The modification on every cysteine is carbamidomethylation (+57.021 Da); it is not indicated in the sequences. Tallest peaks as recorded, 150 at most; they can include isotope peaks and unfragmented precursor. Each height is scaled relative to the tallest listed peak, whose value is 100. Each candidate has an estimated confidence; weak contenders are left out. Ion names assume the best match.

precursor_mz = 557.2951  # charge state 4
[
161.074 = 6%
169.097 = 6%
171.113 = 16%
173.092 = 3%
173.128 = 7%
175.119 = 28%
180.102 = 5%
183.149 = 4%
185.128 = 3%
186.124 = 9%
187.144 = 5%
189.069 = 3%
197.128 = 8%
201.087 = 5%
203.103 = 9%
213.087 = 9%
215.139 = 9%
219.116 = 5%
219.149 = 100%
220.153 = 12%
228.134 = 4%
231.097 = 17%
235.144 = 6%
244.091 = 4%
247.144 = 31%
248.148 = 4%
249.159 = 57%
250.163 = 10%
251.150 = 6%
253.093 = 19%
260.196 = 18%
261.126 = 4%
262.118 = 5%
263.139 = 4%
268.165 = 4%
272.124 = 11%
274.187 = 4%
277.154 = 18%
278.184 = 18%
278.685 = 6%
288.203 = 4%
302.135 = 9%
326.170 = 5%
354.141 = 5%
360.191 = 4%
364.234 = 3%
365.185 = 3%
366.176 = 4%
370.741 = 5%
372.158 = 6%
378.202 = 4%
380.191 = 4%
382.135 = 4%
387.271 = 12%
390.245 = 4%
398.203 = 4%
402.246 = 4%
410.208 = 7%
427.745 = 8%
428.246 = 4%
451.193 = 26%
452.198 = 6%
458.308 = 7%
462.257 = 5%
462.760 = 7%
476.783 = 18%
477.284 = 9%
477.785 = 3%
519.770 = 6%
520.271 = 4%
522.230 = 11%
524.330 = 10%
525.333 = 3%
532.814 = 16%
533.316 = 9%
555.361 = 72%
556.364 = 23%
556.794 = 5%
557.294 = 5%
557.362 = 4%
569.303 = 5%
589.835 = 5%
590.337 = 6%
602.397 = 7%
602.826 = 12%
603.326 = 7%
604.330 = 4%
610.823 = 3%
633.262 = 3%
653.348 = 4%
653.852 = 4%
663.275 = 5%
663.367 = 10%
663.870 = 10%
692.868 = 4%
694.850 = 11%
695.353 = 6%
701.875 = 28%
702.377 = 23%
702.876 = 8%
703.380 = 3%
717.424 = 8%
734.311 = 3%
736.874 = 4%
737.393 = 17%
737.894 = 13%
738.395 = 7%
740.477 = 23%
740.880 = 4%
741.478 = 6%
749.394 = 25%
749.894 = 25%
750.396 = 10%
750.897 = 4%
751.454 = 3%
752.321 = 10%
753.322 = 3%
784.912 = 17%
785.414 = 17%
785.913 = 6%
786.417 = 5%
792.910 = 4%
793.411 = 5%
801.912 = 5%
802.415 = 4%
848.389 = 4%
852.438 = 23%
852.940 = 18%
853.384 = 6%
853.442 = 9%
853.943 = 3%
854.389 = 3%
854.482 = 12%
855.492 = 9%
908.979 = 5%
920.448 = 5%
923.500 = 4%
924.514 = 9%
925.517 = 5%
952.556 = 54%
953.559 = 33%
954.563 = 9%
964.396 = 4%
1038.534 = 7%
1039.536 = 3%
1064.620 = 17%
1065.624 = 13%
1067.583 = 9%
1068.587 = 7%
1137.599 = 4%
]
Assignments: y1 +R = 175.119, y2 +I = 288.203, y3 +V = 387.271, y4 +A = 458.308, y5 +P = 555.361, y5^2+ = 278.184, y7 +GK = 740.477, y7^2+ = 370.741, y9 +PD = 952.556, y9^2+ = 476.783, y10 +D = 1067.583, y11^2+ +H = 602.826, y12^2+ +T = 653.348, y13^2+ +P = 701.875, y14^2+ +A = 737.393, y15^2+ +E = 801.912, y16^2+ +T = 852.438, y17^2+ +L = 908.979, b2 +FV = 247.144, b3 +Y = 410.208, b17^2+ = 920.448, y13-H2O^2+ = 692.868, y15-H2O^2+ = 792.910, a2 = 219.149, precursor^4+ = 557.294, int(AP) = 169.097, int(EA-CO) = 173.092, int(GK) = 186.124, int(LT-CO) = 187.144, int(LT-H2O) = 197.128, int(EA) = 201.087, int(TE-CO) = 203.103, int(DP) = 213.087, int(LT) = 215.139, int(TE) = 231.097, int(VY-CO) = 235.144, int(YL-CO) = 249.159, int(HD) = 253.093, int(VY) = 263.139, int(PAV) = 268.165, int(YL) = 277.154, int(TEA) = 302.135, int(THD) = 354.141, int(YLT-H2O) = 360.191, int(YLT) = 378.202, int(PDGK) = 398.203, int(PTHD) = 451.193, int(PTHDPD) = 663.275, a2 M+1 = 220.153, b2 M+1 = 248.148, int(YL-CO) M+1 = 250.163, y5^2+ M+1 = 278.685, int(PTHD) M+1 = 452.198, y9^2+ M+1 = 477.284, y9^2+ M+2 = 477.785, y5 M+1 = 556.364, y5 M+2 = 557.362, y11^2+ M+1 = 603.326, y12^2+ M+1 = 653.852, y13^2+ M+1 = 702.377, y13^2+ M+2 = 702.876, y13^2+ M+3 = 703.380, y14^2+ M+1 = 737.894, y14^2+ M+2 = 738.395, y7 M+1 = 741.478, y15-H2O^2+ M+1 = 793.411, y15^2+ M+1 = 802.415, y16^2+ M+1 = 852.940, y16^2+ M+2 = 853.442, y16^2+ M+3 = 853.943, y9 M+1 = 953.559, y9 M+2 = 954.563, y10 M+1 = 1068.587
First choice: FVYLTEAPTHDPDGKPAVIR
Reliability: firm, 99%
Intensity explained: 64%; Bonds covered: 16 of 19; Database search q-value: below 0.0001; Protein match: DNA topoisomerase 1 (topA, B6EJI6); Protein positions: 815-834; Precursor neutral mass: 2225.151 Da; Order not shown by the fragments: F1-V2, P12-D13, G14-K15
Likely co-fragmented peptide: VAGDFNPIHDVISKR (3+, m/z 556.63): b2 = 171.113, b3 = 228.134, y3 = 390.245, y5 = 602.397, y6 = 717.424, y7 = 854.482, y9 = 1064.620

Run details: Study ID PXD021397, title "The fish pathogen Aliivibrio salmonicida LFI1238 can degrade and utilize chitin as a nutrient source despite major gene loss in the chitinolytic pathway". The biological material was derived from Aliivibrio salmonicida LFI1238. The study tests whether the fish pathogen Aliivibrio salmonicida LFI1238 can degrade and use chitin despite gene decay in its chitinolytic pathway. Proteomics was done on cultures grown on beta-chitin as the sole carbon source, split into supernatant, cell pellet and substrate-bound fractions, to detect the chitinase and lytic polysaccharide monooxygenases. Sample conditions: strain: LFI1238; medium: minimal medium with 1% beta-chitin as sole carbon source; time: mid-exponential phase. Protease used: trypsin. Measured on Q Exactive (HCD).